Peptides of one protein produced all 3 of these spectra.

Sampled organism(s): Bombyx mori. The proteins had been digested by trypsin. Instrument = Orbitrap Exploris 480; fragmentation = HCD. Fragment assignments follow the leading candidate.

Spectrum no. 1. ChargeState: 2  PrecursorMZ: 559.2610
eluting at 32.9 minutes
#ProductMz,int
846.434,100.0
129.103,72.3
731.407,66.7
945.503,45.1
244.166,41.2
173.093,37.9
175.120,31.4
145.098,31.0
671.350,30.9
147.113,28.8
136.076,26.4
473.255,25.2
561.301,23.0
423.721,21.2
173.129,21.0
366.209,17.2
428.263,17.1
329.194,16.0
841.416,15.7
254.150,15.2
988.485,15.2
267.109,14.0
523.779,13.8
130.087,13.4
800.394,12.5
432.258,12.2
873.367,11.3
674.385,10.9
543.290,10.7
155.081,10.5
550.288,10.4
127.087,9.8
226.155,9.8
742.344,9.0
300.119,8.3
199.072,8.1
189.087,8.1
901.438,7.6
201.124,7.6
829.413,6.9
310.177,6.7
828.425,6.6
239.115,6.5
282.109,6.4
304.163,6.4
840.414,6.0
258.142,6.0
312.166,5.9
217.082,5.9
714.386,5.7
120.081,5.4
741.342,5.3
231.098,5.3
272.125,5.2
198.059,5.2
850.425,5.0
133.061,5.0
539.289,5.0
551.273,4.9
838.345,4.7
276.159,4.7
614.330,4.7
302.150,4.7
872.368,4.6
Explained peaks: 175.120 [y1] | 189.087 [a2] | 199.072 [b2-H2O] | 217.082 [b2] | 300.119 [b3-H2O] | 312.166 [y3-NH3] | 329.194 [y3] | 428.263 [y4] | 543.290 [y5] | 614.330 [y6] | 671.350 [y7] | 800.394 [y8] | 901.438 [y9]
Candidates:
1. DTTEGADVPGR (prob. 0.99)
Looks chimeric with: ATVDGLEKER (2+, m/z 559.29): 173.093 [b2] | 304.163 [y2] | 432.258 [y3] | 561.301 [y4] | 674.385 [y5] | 731.407 [y6] | 846.434 [y7] | 945.503 [y8]

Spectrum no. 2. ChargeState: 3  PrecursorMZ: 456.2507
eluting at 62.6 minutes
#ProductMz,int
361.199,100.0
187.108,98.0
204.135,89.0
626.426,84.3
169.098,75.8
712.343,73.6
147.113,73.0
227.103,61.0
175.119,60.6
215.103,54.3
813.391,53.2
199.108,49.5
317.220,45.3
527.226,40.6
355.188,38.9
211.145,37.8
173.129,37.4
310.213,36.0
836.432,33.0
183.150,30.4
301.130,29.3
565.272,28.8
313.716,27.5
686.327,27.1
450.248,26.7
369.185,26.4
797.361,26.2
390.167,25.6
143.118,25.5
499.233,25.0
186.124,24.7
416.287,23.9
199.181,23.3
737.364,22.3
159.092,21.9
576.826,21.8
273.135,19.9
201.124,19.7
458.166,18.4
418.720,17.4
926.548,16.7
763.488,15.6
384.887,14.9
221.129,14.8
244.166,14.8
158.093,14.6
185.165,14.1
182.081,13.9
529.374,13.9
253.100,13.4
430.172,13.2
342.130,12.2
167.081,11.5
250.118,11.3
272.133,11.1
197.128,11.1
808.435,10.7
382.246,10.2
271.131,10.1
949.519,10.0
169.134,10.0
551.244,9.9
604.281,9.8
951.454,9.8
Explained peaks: 147.113 [y1] | 186.124 [y2-H2O] | 187.108 [a2] | 204.135 [y2] | 215.103 [b2] | 310.213 [int. PLV] | 313.716 [y6++] | 317.220 [y3] | 342.130 [int. DPE] | 382.246 [y7++] | 384.887 [y10+++] | 390.167 [int. PEY] | 416.287 [y4] | 430.172 [int. EYH] | 450.248 [precursor-H2O+++] | 527.226 [int. PEYH] | 529.374 [y5] | 576.826 [y10++] | 626.426 [y6] | 737.364 [int. PEYHPL] | 763.488 [y7] | 926.548 [y8] | 951.454 [b8]
Candidates:
1. VDPEYHPLVIGK (prob. 0.99)

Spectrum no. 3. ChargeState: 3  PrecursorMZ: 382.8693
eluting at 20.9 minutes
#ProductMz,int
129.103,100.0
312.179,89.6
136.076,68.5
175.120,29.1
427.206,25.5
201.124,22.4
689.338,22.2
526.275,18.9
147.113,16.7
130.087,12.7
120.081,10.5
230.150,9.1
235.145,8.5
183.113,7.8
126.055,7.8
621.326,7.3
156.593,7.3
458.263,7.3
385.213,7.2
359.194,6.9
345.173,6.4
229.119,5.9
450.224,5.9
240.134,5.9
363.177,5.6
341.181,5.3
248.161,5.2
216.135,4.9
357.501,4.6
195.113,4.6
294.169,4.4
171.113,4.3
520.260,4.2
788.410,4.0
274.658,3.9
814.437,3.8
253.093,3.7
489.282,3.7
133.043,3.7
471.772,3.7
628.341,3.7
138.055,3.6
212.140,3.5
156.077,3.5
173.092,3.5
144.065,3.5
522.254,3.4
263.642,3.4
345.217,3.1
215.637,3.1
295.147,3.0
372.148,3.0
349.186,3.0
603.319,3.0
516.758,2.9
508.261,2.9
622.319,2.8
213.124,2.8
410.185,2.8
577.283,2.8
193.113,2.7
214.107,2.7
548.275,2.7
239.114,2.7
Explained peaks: 136.076 [immonium Y] | 156.593 [y2++] | 175.120 [y1] | 201.124 [int. EV-CO] | 212.140 [b2-H2O] | 213.124 [b2-NH3] | 214.107 [y3++] | 229.119 [int. EV] | 230.150 [b2] | 253.093 [int. DH] | 263.642 [y4++] | 294.169 [y2-H2O] | 312.179 [y2] | 341.181 [b3-H2O] | 345.173 [y5++] | 349.186 [y8+++] | 359.194 [b3] | 427.206 [y3] | 450.224 [y7-H2O++] | 458.263 [b4] | 508.261 [y4-H2O] | 526.275 [y4] | 603.319 [b5-H2O] | 621.326 [b5] | 689.338 [y5] | 788.410 [y6]
Candidates:
1. TKEVYVDHR (prob. 0.99)

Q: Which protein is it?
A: K Homology domain-containing protein (A0A8R2QUL6).

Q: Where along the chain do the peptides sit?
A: TKEVYVDHR (503-511), DTTEGADVPGR (907-917), VDPEYHPLVIGK (1036-1047).

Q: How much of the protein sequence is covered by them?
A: 32 out of 1246 residues (3%).